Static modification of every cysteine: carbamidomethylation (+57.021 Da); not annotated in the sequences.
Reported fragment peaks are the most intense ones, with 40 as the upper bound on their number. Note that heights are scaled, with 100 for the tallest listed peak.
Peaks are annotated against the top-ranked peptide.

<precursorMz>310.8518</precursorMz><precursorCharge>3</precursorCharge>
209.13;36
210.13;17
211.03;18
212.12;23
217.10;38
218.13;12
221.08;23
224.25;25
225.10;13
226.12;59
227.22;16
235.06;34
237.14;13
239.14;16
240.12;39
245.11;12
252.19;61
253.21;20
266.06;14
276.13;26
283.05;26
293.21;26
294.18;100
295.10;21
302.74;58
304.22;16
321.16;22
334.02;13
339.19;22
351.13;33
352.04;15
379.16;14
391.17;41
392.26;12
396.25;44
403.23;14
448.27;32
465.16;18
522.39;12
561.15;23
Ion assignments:
294.18: y2
391.17: y3
448.27: y4
226.12: b2
339.19: b3
396.25: b4
276.13: y2-H2O
209.13: b2-NH3
392.26: y3 13C
Best hit: KPIGSGPFK, near certain, 99%
Mods: none
Calculated mass: 929.5335 Da
Precursor mass error: +0.1 ppm
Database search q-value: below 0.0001
From protein: Oligopeptide-binding protein AppA (appA, P42061)
Residues: 204-212
Protein's organism: Bacillus subtilis
Stretches of unproven order: K1-P2, F8-K9

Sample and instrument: This one is from Bacillus subtilis subsp. subtilis NCIB 3610 = ATCC 6051 = DSM 10. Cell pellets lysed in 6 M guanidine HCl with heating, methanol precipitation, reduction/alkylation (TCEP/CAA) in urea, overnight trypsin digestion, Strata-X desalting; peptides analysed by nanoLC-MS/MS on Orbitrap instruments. Peptides were produced with trypsin as the protease. The technique used to fragment the peptides was HCD. Fragments were measured at unit resolution, so match them within 0.5 m/z.